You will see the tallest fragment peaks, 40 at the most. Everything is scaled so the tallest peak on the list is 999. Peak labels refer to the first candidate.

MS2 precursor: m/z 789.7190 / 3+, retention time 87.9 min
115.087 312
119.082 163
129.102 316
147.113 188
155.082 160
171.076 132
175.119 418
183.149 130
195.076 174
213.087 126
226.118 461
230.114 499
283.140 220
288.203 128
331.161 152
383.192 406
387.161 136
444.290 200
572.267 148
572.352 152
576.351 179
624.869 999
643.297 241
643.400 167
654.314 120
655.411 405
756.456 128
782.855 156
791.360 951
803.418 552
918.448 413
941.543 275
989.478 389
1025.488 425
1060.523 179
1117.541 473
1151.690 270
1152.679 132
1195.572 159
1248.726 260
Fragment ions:
| m/z | ion |
|---|---|
| 175.119 | y1 |
| 288.203 | y2 |
| 444.290 | y4 |
| 572.352 | y5 |
| 803.418 | y7 |
| 918.448 | y8 |
| 989.478 | y9 |
| 1060.523 | y10 |
| 1117.541 | y11 |
| 572.267 | b5 |
| 643.297 | b6 |
| 1025.488 | b10 |
| 654.314 | b13++ |
| 782.855 | b16++ |
| 226.118 | int. APG |
| 283.140 | int. PQG |
| 383.192 | int. PGLD |
Top hit: KEAQDAPGLDPQGAADC[Carbamidomethyl]AQGVLR (firm, 99%)
Monoisotopic mass: 2366.1285 Da; Mass error: +2.8 ppm; Matched intensity: 44%; Backbone bonds with an ion: 12 of 22; From protein: Homeobox protein cut-like 1 (CUX1, P39880); Neutral mass: 2366.135 Da; Order not shown by the fragments: K1-D5, P7-D10, P11-Q12, C17-A18, G20-V21

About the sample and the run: Sample origin: Homo sapiens. Conditions of this sample: material: primary fibroblasts; treatment: untreated control; extract: nuclear protein fraction; method: LC-MS/MS Q Exactive, data-dependent, label-free. Digestion protease: trypsin. Fragmentation = HCD.